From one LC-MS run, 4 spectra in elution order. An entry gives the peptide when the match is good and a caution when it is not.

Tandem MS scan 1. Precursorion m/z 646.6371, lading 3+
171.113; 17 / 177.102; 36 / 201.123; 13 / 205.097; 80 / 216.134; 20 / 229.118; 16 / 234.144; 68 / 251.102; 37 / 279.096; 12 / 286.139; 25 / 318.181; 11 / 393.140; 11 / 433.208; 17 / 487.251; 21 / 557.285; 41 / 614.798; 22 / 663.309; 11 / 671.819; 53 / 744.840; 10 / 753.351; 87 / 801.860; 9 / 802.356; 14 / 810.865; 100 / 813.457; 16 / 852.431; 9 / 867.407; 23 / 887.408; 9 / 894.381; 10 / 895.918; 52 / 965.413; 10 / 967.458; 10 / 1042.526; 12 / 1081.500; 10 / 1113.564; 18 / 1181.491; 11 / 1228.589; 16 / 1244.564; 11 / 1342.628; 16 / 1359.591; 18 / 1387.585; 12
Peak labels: {"y2+": 234.144, "y5+": 487.251, "y8+": 813.457, "y10+": 1042.526, "y11+": 1113.564, "y11++": 557.285, "y12+": 1228.589, "y12++": 614.798, "y13+": 1342.628, "y13++": 671.819, "y14++": 753.351, "y15++": 810.865, "y16++": 867.407, "y17++": 895.918, "b2+": 205.097, "b3+": 318.181, "b4+": 433.208, "y2-H2O+": 216.134, "y13-NH3++": 663.309, "y14-NH3++": 744.840, "y15-H2O++": 801.860, "y15-NH3++": 802.356, "a2+": 177.102, "int GL": 171.113, "int LD-CO": 201.123, "int LD": 229.118, "int DY-CO": 251.102, "int DY": 279.096, "int GLD": 286.139, "int DYN": 393.140}
Likeliest peptide: FGLDYNDANDRAVN[-17.0265]GVSK [leaning]

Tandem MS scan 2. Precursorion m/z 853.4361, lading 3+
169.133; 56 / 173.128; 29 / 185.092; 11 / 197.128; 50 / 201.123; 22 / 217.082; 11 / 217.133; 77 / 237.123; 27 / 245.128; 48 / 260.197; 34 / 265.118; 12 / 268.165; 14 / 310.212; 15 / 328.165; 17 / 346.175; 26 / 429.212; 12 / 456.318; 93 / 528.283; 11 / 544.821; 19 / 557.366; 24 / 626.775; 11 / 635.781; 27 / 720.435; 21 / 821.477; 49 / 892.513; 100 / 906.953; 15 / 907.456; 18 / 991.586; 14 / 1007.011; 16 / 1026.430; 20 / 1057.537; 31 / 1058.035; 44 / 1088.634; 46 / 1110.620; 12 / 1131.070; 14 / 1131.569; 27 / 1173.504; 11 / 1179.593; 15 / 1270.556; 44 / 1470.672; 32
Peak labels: {"y2+": 260.197, "y4+": 456.318, "y5+": 557.366, "y6+": 720.435, "y7+": 821.477, "y8+": 892.513, "y9+": 991.586, "y10+": 1088.634, "y10++": 544.821, "y17++": 906.953, "y19++": 1007.011, "y20++": 1057.537, "y21++": 1131.070, "y22++": 1179.593, "b2+": 201.123, "b14+": 1470.672, "b5-H2O+": 528.283, "a2+": 173.128, "int PV-CO": 169.133, "int SP": 185.092, "int PV": 197.128, "int PF-CO": 217.133, "int TY-CO": 237.123, "int PF": 245.128, "int TY": 265.118, "int PVA": 268.165, "int PVI": 310.212, "int PFT-H2O": 328.165, "int PFT": 346.175, "y17++ M+1": 907.456, "y20++ M+1": 1058.035, "y21++ M+1": 1131.569}
Likeliest peptide: LSPFTTVNGISESDPVATYTPVIK with a sodium ion in place of a proton (+21.982 Da); the site is not settled [fairly confident]
Organism: Ruegeria pomeroyi

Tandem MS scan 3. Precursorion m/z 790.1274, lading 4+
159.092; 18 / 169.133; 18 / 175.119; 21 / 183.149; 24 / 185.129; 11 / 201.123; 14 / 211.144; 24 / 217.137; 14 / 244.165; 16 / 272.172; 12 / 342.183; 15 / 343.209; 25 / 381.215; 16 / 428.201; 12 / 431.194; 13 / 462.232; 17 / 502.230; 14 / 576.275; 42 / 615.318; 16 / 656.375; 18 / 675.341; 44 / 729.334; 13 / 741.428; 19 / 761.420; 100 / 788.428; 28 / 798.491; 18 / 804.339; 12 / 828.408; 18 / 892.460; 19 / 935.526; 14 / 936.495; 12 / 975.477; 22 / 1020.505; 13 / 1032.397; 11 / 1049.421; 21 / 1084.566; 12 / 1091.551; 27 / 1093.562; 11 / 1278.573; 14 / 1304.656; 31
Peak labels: {"y1+": 175.119, "y4+": 462.232, "y5+": 576.275, "y6+": 675.341, "y7+": 788.428, "y10+": 1093.562, "y12+": 1304.656, "b6+": 729.334, "b7+": 828.408, "b8+": 975.477, "b11+": 1278.573, "a2+": 201.123, "int MPL": 342.183}
Likeliest peptide: DIKEQDVFMGDMPLMTPNGTFIVNGTER picked at isotope +2 [fairly confident]
Mods: none; Formula: C136H215N35O45S3; Calculated mass: 3154.4773 Da; Organism: Ruegeria pomeroyi

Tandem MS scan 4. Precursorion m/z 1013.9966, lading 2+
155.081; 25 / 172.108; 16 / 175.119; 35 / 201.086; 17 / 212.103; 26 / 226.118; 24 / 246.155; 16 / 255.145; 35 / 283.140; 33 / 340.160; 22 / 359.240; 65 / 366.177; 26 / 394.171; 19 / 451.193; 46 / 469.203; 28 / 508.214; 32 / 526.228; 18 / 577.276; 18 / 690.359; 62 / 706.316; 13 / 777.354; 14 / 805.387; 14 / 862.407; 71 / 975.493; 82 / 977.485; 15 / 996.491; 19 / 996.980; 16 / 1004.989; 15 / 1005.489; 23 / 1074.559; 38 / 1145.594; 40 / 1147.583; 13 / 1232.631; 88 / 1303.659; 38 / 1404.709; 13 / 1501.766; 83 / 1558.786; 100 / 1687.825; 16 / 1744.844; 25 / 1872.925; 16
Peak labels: {"y1+": 175.119, "y2+": 246.155, "y3+": 359.240, "y5+": 577.276, "y6+": 690.359, "y7+": 805.387, "y8+": 862.407, "y9+": 975.493, "y10+": 1074.559, "y11+": 1145.594, "y12+": 1232.631, "y13+": 1303.659, "y14+": 1404.709, "y15+": 1501.766, "y16+": 1558.786, "y17+": 1687.825, "y18+": 1744.844, "y20+": 1872.925, "b2+": 155.081, "b3+": 212.103, "b4+": 283.140, "b5+": 340.160, "b6+": 469.203, "b7+": 526.228, "b6-H2O+": 451.193, "b7-H2O+": 508.214, "b9-H2O+": 706.316, "b10-H2O+": 777.354, "b14-H2O+": 1147.583, "a4+": 255.145, "precursor-H2O++": 1004.989, "precursor-NH3++": 1005.489, "int PGA": 226.118}
Likeliest peptide: GPGAGEGPTASAVLGDICDIAR [confident]
Mods: none; Formula: C84H139N25O31S; Calculated mass: 2025.9790 Da; Organism: Ruegeria pomeroyi

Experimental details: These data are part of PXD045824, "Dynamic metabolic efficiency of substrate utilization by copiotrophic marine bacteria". The study's record names Alteromonas macleodii and Ruegeria pomeroyi DSS-3. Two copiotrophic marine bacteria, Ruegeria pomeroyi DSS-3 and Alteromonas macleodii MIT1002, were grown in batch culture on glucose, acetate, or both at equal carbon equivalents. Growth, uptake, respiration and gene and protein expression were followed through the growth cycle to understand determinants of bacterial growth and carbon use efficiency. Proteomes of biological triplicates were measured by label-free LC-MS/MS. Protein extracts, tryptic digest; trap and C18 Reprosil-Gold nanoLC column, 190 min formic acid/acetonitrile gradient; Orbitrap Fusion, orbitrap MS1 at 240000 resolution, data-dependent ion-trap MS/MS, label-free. Recorded for this sample: strain: DSS-3; material: cells; medium: acetate. The digest was prepared with trypsin. For these measurements the instrument was Orbitrap Fusion.